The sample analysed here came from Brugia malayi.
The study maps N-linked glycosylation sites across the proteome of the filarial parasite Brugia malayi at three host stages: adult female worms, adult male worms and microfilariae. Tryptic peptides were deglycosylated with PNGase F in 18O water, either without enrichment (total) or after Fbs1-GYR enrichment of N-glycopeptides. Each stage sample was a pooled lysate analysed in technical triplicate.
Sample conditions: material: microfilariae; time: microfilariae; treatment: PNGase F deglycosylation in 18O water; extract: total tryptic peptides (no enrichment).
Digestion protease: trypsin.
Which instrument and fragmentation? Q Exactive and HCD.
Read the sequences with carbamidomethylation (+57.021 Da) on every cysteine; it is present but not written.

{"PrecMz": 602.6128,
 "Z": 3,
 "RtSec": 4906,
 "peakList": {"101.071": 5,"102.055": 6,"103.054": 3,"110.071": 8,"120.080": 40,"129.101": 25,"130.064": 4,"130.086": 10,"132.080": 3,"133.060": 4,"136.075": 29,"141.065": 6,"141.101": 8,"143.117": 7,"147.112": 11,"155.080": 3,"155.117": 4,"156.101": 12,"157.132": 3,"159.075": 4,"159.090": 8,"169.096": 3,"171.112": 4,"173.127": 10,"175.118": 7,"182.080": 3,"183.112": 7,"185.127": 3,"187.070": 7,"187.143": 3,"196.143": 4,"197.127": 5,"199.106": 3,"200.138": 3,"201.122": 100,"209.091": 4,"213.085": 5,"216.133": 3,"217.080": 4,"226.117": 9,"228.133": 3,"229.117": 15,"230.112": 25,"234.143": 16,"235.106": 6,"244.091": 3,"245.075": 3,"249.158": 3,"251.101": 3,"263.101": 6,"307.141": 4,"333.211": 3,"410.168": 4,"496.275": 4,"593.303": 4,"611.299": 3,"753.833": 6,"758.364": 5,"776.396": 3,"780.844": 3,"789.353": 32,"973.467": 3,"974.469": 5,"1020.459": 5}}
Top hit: DIADENKDFFDYVSK - 0.99
Chemical formula: C81H116N18O29 | Precursor mass error: +0.6 ppm | Backbone bonds with an ion: 9 of 14 | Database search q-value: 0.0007 | From protein: BMA-PHO-14 (bma-pho-14, A0A0H5RZI7) | Position in protein: 180-194 | Species: Brugia malayi | Measured neutral mass: 1804.817 Da
Fragment matches:
y1 147.112
y2 234.143
y3 333.211
y4 496.275
y5 611.299
y6 758.364
y8 1020.459
y12(2+) 753.833
y13(2+) 789.353
b2 229.117
y1-H2O 129.101
y1-NH3 130.086
y2-H2O 216.133
y13-NH3(2+) 780.844
a2 201.122
int. IA-CO 157.132
int. AD-CO 159.075
int. IA 185.127
int. AD 187.070
int. DE-CO 217.080
int. DF-CO 235.106
int. EN 244.091
int. DE 245.075
int. DF 263.101
int. DFF 410.168
imm E 102.055
imm F 120.080
imm Y 136.075